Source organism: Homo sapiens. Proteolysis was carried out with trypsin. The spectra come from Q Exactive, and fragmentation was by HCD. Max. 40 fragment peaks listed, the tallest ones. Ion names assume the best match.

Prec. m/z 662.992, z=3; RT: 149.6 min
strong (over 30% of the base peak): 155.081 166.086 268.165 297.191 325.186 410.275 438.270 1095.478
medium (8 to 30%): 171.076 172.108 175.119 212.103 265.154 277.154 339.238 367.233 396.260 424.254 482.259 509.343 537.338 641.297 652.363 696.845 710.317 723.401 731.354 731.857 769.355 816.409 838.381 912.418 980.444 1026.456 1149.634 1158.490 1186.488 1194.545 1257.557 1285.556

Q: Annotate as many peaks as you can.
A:
166.09,y1 +F
265.15,y2 +V
268.17,b3 +LGP
325.19,b4 +G
438.27,b5 +L
537.34,b6 +V
652.36,b7 +D
723.40,b8 +A
1149.63,b12
297.19,a4
410.28,a5
509.34,a6
212.10,GPG internal
367.23,PGLV internal
482.26,PGLVD internal

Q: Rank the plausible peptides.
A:
#1 LGPGLVDAAQARPSDNC[Carbamidomethyl]VF	confident

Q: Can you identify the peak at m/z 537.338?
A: It is b6 at m/z 537.338: the first 6 residues (LGPGLV), charge 1+.

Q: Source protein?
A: Amine oxidase [copper-containing] 3 (AOC3, Q16853), residues 79 to 97.